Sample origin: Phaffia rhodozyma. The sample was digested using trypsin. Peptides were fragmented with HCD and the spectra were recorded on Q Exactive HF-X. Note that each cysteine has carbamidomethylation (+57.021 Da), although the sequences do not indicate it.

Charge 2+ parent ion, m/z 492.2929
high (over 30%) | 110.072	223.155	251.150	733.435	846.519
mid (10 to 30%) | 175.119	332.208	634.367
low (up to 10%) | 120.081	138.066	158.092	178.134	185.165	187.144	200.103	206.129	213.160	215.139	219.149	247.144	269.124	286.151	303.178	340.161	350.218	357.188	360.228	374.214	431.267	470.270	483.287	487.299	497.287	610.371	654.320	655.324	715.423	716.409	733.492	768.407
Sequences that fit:
#1 HIVFLAQR: 99%
Elemental formula: C46H74N14O10
Mass error: +0.0 ppm
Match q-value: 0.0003
Precursor neutral mass: 982.571 Da
Stretches of unproven order: none
Marked peaks: H immonium 110.072 | F immonium 120.081 | y1-NH3 158.092 | y1 175.119 | internal IV-CO 185.165 | internal AQ 200.103 | internal IV 213.160 | internal VF-CO 219.149 | a2 223.155 | internal VF 247.144 | b2 251.150 | y2-NH3 286.151 | y2 303.178 | b3-H2O 332.208 | b3 350.218 | y3-NH3 357.188 | internal IVF 360.228 | y3 374.214 | internal VFLA 431.267 | y4-NH3 470.270 | p-H2O 2+ 483.287 | y4 487.299 | b4 497.287 | b5 610.371 | y5 634.367 | y6-NH3 716.409 | y6 733.435 | y7 846.519